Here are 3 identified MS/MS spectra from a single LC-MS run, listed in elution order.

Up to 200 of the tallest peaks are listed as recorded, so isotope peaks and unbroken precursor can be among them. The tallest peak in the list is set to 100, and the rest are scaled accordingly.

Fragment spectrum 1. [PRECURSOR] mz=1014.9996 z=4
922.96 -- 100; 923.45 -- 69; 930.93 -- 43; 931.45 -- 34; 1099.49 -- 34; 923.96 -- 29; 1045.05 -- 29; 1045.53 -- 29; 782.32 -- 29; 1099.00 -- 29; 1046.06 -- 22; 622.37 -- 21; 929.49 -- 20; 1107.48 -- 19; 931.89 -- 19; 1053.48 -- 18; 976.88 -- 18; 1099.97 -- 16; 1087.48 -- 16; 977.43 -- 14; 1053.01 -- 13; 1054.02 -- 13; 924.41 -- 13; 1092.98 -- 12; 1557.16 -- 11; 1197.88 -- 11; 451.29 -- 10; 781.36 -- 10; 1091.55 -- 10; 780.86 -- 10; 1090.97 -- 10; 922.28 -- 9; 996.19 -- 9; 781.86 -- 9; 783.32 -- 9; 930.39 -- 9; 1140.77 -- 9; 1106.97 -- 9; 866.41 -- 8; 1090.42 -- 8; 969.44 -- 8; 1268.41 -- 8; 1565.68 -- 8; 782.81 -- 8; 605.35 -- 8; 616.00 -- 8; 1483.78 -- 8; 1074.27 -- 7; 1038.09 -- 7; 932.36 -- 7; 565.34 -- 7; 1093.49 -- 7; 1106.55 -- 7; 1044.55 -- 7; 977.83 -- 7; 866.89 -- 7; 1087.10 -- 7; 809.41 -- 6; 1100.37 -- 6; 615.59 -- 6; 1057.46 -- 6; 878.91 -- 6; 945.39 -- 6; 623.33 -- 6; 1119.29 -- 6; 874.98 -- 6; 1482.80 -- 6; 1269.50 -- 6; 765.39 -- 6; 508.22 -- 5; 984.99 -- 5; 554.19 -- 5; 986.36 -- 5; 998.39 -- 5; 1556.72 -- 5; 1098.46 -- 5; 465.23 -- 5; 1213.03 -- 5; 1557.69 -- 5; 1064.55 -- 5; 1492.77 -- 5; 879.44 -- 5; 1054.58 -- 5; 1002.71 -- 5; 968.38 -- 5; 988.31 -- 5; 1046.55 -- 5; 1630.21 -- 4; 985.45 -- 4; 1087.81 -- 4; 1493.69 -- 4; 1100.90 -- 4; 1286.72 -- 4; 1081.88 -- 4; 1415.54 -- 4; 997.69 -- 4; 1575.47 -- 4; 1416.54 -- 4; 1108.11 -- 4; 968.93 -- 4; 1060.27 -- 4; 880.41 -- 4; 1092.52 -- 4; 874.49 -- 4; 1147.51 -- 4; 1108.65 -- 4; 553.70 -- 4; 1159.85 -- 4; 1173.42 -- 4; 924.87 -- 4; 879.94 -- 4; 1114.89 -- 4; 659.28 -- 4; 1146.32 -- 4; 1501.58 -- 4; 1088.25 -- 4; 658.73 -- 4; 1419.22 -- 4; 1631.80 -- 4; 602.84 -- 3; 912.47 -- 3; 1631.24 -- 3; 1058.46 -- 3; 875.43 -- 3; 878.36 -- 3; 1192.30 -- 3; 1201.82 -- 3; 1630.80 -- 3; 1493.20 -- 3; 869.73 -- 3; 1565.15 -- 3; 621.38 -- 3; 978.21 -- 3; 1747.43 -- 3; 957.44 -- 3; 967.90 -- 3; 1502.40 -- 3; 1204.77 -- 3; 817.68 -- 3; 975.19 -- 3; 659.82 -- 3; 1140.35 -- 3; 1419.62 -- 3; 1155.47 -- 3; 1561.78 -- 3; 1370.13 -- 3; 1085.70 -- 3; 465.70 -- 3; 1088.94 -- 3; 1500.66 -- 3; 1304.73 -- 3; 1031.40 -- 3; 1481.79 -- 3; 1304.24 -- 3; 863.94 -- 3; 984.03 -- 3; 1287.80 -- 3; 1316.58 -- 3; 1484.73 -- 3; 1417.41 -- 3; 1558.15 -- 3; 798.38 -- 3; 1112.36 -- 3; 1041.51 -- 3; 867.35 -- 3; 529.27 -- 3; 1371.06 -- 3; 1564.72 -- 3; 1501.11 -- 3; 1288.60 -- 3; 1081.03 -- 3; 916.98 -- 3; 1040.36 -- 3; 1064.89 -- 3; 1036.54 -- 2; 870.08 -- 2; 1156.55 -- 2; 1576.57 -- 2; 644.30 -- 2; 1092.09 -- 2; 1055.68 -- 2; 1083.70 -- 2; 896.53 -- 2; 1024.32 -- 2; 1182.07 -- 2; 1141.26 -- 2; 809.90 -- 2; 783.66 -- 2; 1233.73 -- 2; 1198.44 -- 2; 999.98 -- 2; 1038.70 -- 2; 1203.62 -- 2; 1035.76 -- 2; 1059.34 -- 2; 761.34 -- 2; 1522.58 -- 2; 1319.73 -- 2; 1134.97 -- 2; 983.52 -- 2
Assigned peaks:
ion	m/z
y1	451.29
y3	622.37
y4	782.32
y5	929.49
y6	1057.46
y13²⁺	976.88
y15²⁺	1099.49
b10²⁺	930.93
b12²⁺	1053.48
y3 iso1	623.33
y5 iso1	930.39
y6 iso1	1058.46
Putative peptide: [+304.2071]-DYK[+304.2071]PTC[+57.0215]M[+15.9949]LNIPFPC[+57.0215]NFDDFQFC[+57.0215]GNK[+304.2071] (90%)

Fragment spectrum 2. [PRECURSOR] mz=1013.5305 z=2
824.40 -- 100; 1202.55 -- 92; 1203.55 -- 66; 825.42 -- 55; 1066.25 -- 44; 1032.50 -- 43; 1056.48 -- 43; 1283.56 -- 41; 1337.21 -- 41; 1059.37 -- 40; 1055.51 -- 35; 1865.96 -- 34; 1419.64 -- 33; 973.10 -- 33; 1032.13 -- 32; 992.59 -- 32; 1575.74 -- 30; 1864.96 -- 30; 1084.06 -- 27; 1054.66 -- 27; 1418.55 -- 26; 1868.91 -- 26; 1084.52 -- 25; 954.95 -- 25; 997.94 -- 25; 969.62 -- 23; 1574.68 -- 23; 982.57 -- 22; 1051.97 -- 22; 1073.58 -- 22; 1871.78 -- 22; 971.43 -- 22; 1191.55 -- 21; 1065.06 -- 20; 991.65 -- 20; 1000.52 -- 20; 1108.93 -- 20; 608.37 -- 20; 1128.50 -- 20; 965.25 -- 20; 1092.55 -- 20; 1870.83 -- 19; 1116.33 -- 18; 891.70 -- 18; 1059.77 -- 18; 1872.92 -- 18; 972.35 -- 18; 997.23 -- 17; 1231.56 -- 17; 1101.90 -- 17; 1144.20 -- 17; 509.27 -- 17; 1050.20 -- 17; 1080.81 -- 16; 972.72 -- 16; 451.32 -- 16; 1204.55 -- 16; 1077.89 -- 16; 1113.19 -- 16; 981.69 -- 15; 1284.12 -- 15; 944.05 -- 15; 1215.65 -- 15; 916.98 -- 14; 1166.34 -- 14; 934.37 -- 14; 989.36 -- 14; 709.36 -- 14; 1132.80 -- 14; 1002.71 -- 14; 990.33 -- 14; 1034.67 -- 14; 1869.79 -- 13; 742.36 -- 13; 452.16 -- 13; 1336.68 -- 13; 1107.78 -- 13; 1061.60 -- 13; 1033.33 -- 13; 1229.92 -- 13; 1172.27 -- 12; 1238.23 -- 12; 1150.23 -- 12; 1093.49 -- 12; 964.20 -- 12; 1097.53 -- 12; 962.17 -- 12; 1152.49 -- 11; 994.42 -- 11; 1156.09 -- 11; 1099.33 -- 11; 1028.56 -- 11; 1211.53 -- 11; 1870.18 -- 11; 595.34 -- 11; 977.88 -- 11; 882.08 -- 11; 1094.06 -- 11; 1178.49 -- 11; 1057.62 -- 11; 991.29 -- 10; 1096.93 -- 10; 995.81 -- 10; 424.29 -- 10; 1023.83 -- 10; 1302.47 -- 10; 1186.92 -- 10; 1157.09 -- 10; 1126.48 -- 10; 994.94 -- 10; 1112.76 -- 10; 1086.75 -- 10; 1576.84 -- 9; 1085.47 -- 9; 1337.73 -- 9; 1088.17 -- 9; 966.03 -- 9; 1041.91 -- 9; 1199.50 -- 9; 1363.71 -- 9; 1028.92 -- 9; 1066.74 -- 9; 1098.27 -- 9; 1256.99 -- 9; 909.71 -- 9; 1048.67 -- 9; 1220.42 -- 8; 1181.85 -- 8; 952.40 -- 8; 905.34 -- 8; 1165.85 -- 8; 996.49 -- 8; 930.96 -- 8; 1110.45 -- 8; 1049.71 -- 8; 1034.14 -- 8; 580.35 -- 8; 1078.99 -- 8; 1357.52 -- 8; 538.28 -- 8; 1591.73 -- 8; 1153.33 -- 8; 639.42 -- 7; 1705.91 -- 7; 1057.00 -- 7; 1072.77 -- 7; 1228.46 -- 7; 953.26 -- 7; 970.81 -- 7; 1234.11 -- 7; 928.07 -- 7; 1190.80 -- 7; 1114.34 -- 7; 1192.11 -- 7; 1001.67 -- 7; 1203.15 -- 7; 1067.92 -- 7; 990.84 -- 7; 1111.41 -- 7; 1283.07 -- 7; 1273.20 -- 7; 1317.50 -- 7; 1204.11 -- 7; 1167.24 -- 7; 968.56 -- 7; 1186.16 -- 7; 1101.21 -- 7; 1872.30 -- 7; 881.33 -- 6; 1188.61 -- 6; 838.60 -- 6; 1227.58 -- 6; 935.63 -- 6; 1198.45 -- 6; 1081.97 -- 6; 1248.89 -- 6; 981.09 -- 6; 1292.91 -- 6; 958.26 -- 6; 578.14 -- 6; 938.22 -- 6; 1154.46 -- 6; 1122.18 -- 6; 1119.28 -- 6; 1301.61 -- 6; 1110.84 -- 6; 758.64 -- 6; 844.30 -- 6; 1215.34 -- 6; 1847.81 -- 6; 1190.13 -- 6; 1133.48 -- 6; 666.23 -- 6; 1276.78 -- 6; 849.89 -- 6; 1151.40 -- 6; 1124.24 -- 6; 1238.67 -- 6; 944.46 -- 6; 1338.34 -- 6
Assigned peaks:
ion	m/z
y8	1055.51
y9	1202.55
y10	1317.50
y11	1418.55
y13	1574.68
b2	509.27
b3	608.37
b4	709.36
b5	824.40
b6	971.43
b11	1591.73
a1	424.29
a3	580.35
b5 iso1	825.42
Putative peptide: [+304.2071]-FGVTDFPSC[+57.0215]YLLFR (90%)

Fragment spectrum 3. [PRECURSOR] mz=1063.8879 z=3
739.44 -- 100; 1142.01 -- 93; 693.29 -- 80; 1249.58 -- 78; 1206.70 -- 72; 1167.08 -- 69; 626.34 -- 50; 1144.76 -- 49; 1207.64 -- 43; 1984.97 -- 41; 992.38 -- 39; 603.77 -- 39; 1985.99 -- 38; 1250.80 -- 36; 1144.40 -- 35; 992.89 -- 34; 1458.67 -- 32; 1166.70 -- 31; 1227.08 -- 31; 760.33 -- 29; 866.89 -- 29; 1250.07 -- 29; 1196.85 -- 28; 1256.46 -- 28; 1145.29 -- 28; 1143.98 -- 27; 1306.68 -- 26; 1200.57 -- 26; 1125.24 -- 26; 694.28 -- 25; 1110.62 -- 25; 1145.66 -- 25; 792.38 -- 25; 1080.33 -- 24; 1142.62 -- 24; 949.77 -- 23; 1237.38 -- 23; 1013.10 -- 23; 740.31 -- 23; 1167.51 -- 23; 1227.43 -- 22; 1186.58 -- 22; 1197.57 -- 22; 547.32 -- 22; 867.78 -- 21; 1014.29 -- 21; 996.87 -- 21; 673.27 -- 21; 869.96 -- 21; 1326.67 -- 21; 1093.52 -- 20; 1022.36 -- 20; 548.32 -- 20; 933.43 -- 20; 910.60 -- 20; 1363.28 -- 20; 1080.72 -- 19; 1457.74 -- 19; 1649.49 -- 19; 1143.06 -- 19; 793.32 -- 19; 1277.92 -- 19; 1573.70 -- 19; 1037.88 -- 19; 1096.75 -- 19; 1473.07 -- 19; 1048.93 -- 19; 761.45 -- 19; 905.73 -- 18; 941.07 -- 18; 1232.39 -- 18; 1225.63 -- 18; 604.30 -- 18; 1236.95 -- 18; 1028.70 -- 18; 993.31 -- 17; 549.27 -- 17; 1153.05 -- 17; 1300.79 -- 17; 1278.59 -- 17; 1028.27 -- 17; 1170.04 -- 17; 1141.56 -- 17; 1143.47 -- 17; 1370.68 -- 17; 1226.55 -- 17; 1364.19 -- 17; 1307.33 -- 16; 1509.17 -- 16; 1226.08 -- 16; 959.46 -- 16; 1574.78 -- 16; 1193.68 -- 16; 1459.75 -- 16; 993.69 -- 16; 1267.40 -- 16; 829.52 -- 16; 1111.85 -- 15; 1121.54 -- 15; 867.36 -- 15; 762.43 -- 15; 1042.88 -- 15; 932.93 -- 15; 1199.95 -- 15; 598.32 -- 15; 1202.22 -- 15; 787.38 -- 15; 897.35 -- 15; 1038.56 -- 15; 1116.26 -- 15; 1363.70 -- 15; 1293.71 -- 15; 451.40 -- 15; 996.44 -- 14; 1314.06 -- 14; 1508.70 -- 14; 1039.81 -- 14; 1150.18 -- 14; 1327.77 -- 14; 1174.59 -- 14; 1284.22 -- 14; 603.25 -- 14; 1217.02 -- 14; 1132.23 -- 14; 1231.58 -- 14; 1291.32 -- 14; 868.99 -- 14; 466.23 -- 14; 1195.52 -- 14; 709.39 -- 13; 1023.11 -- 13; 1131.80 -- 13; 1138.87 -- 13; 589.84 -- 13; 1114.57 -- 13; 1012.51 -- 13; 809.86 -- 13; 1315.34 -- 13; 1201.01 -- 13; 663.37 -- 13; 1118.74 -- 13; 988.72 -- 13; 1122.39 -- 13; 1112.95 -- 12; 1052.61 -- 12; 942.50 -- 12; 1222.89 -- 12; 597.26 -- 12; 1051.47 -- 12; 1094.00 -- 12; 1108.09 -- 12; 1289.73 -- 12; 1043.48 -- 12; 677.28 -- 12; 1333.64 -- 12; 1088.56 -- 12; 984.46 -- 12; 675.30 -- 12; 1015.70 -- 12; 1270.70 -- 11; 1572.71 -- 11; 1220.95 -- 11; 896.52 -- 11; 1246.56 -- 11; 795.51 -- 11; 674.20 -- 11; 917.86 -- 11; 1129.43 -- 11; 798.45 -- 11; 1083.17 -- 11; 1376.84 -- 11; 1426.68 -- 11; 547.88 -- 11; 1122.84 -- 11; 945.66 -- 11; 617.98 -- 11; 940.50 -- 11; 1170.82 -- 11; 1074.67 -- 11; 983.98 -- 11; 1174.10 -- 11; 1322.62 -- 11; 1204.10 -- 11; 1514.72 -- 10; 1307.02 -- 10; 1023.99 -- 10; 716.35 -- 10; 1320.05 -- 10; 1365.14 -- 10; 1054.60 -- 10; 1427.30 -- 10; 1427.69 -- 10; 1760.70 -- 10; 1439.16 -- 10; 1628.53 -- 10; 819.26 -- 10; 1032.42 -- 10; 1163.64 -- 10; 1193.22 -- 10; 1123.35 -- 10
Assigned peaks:
ion	m/z
y3	466.23
y5	693.29
y6	792.38
y8	1052.61
y9	1166.70
y10	1326.67
y11	1457.74
y12	1572.71
y15²⁺	992.38
y16²⁺	1048.93
y19²⁺	1226.08
b3	626.34
b4	739.44
b7	1093.52
b8	1206.70
b8²⁺	603.77
b14²⁺	1012.51
b18²⁺	1249.58
b21²⁺	1426.68
y5-H2O	675.30
y5 iso1	694.28
b4 iso1	740.31
b8 iso1	1207.64
y10 iso1	1327.77
Putative peptide: [+304.2071]-ALHIPEQLPQWDMC[+57.0215]NFLVNLQYR (90%)

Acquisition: Taxonomy: Macaca mulatta. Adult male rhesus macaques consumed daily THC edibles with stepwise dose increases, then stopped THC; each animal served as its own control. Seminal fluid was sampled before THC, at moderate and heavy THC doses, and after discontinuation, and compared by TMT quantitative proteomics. Seminal fluid proteins digested on S-Trap micro with trypsin, labelled with TMTpro 18-plex in two plexes with pooled references; 2D reversed-phase fractionation (20 fractions), 140-min LC, Orbitrap Fusion SPS-MS3. Proteins were cut into peptides with trypsin. Tandem mass spectra were obtained on Orbitrap Fusion. Fragment masses are of low resolution, good to about 0.5 m/z.